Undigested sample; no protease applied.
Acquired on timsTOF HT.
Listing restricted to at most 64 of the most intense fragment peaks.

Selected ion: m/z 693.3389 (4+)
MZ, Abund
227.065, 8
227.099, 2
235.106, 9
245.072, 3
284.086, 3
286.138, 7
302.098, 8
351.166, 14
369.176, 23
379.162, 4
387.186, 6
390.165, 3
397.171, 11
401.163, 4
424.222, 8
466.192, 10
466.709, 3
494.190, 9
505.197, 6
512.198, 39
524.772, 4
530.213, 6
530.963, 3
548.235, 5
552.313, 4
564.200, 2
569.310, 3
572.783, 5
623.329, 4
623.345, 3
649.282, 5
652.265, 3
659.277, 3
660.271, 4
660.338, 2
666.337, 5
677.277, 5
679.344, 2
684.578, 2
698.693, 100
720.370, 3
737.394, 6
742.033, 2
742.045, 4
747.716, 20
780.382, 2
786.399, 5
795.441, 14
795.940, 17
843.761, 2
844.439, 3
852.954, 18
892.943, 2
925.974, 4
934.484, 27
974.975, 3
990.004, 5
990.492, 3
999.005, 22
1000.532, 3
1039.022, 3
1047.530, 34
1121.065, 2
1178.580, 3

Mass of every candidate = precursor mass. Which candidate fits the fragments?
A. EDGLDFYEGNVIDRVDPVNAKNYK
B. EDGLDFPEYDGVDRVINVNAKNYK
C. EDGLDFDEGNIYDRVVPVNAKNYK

Selected: B, EDGLDFPEYDGVDRVINVNAKNYK.

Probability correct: 99%
Identified fragments: b_2-H2O = 227.065; b_2 = 245.072; b_3-H2O = 284.086; int(DGL) = 286.138; b_3 = 302.098; int(PEY) = 390.165; b_4-H2O = 397.171; int(DGLD) = 401.163; y_3 = 424.222; b_5-H2O = 512.198; b_5 = 530.213; y_4 = 552.313; y_16+++ = 623.329; y_5 = 623.345; a_6 = 649.282; y_17+++ = 666.337; b_6 = 677.277; y_18+++ = 698.693; y_6-NH3 = 720.370; y_6 = 737.394; y_19+++ = 747.716; y_14++ = 795.441; y_14++ iso1 = 795.940; y_15-NH3++ = 844.439; y_15++ = 852.954; y_16-NH3++ = 925.974; y_16++ = 934.484; y_17-H2O++ = 990.004; y_17-NH3++ = 990.492; y_17++ = 999.005; y_18-NH3++ = 1039.022; y_18++ = 1047.530; y_19++ = 1121.065; y_20++ = 1178.580